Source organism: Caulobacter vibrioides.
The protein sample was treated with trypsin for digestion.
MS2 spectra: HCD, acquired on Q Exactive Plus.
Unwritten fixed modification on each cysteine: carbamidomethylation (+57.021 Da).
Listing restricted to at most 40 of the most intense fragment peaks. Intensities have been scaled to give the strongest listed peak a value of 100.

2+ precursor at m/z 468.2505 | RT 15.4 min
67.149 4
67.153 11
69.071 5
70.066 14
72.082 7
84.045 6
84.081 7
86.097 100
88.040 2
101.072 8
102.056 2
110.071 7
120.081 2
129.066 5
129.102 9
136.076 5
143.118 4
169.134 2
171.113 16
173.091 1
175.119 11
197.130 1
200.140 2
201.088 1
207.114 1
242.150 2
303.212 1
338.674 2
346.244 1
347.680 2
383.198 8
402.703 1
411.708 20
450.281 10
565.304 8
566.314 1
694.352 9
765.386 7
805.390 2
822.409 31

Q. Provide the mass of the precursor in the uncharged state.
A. 934.486 Da, the result of (m/z minus 1.00728) times 2.

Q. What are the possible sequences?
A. IGAEDFKR
Confidence in the match: 0.99
Other possibilities: none in contention

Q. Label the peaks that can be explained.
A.
mz,ion
84.045,immonium E-H2O
84.081,immonium K-NH3
86.097,immonium L/I
88.040,immonium D
101.072,int(GA-CO)
102.056,immonium E
120.081,immonium F
129.066,int(GA)
143.118,a(2)
171.113,b(2)
173.091,int(AE-CO)
175.119,y(1)
201.088,int(AE)
242.150,b(3)
303.212,y(2)
338.674,y(5)-H2O^2+
347.680,y(5)^2+
383.198,y(6)^2+
402.703,y(7)-H2O^2+
411.708,y(7)^2+
450.281,y(3)
565.304,y(4)
694.352,y(5)
765.386,y(6)
805.390,y(7)-NH3
822.409,y(7)

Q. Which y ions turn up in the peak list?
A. y1, y2, y3, y4, y5, y6 and y7.